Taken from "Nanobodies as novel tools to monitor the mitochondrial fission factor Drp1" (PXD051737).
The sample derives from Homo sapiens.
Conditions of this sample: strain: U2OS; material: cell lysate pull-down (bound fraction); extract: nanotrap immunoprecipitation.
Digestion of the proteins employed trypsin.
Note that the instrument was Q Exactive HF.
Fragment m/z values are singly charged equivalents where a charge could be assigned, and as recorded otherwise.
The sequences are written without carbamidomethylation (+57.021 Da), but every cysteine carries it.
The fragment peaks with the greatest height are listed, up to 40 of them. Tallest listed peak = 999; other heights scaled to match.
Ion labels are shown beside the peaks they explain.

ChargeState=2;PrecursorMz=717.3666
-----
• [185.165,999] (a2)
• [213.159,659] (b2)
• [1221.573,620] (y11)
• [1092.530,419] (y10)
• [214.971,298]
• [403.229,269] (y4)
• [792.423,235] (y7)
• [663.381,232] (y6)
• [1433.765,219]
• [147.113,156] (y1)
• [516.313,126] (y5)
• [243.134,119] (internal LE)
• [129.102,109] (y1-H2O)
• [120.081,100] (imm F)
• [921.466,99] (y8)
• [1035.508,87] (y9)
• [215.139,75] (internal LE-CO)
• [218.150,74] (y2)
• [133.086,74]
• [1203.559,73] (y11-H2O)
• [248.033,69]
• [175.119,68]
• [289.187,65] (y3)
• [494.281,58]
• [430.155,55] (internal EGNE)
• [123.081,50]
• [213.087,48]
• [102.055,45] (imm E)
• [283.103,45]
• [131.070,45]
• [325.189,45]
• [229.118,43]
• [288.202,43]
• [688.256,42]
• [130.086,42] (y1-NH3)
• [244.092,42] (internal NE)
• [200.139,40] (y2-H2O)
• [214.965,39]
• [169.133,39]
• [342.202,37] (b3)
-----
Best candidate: VLEGNEQ(+0.98)FINAAK, 0.99
Mods: deamidation on Q7
Chemical formula: C63H100N16O22
Calculated mass: 1432.7198 Da
Bonds covered: 11 of 12